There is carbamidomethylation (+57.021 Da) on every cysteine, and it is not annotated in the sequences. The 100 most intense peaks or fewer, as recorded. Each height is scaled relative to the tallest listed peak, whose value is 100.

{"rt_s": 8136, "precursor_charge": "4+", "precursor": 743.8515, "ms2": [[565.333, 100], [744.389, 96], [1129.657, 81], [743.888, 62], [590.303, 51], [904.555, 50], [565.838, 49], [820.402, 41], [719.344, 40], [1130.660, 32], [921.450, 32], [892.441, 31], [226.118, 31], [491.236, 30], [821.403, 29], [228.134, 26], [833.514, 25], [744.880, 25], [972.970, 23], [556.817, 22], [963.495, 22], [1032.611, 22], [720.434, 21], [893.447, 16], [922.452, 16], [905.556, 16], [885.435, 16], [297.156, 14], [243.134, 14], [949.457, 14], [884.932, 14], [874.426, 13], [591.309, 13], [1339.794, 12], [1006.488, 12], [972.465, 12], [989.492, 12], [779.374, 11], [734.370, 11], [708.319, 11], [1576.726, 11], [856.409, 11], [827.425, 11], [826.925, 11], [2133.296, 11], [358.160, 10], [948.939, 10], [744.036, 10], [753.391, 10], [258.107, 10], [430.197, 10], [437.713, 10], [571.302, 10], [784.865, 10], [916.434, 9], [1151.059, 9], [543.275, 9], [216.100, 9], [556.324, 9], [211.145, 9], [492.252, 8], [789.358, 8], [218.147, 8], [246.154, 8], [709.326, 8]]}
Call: NLDSLEEDLDFLRDQFTTTEVNMAR, very high
Mods: none | Chemical formula: C126H198N34O47S | Calculated monoisotopic mass: 2971.3869 Da | Cleavages seen: 12 of 24
Peak assignments: 246.154: y2; 491.236: y4; 590.303: y5; 719.344: y6; 820.402: y7; 921.450: y8; 784.865: y13++; 972.465: y16++; 1151.059: y19++; 228.134: b2; 430.197: b4; 543.275: b5; 358.160: int. EDL; 591.309: y5 isotope; 922.452: y8 isotope; 972.970: y16++ isotope
Further peaks fit a co-eluting peptide: SLIEQYSAPLPQAIFLELAK, 3+, precursor 744.41. Ions: 218.147: y2; 734.370: b6; 821.403: b7; 833.514: y7; 892.441: b8; 989.492: b9; 1032.611: y9; 1129.657: y10; 1339.794: y12

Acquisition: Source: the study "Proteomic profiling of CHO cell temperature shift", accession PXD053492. This sample is of Cricetulus griseus origin. Experimental condition: strain: CHO-K1 (monoclonal antibody producing); material: cells; medium: SFM-II; treatment: temperature shift to 31 °C. Protein cleavage by trypsin. Fragmentation by HCD; spectra measured on Orbitrap Eclipse.